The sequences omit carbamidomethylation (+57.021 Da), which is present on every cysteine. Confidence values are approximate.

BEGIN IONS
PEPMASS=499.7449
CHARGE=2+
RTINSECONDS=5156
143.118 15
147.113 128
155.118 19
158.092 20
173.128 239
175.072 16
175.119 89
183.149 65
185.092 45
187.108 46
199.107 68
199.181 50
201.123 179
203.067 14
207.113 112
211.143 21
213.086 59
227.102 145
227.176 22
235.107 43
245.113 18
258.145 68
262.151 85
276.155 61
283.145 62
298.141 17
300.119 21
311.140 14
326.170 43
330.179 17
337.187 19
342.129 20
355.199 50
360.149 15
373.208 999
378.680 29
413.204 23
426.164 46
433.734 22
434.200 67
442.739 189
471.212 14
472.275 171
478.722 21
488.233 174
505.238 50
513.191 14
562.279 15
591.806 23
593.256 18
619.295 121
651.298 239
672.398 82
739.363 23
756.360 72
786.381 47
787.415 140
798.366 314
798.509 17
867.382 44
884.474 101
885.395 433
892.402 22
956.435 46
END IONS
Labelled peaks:
147.113  y1 +K
276.155  y2 +E
373.208  y3 +P
488.233  y4 +D
651.298  y5 +Y
798.366  y6 +F
885.395  y7 +S
201.123  b2 +LS
258.145  y2-H2O
355.199  y3-H2O
471.212  y4-NH3
867.382  y7-H2O
434.200  y7-H2O(2+)
330.179  b3-H2O
173.128  a2
185.092  internal-DP-CO
199.107  internal-PE-CO
207.113  internal-SF-CO
213.086  internal-DP
227.102  internal-PE
235.107  internal-SF
283.145  internal-FY-CO
311.140  internal-FY
342.129  internal-DPE
426.164  internal-FYD
Top hit: LSFYDPEK, probability 99%
Modifications: none
Calculated monoisotopic mass: 997.4757 Da
Error: -0.4 ppm
Share of listed intensity explained: 66%
Bond coverage: 7 of 7
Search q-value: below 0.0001
Measured neutral mass: 997.475 Da
Residues the ladder does not order: none

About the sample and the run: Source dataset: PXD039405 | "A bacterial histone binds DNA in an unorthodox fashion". Sample conditions: organism: Bdellovibrio bacteriovorus; material: cells; extract: whole cell extract; method: Q Exactive, HCD, 120 min gradient. Digest: trypsin. Fragmented using HCD.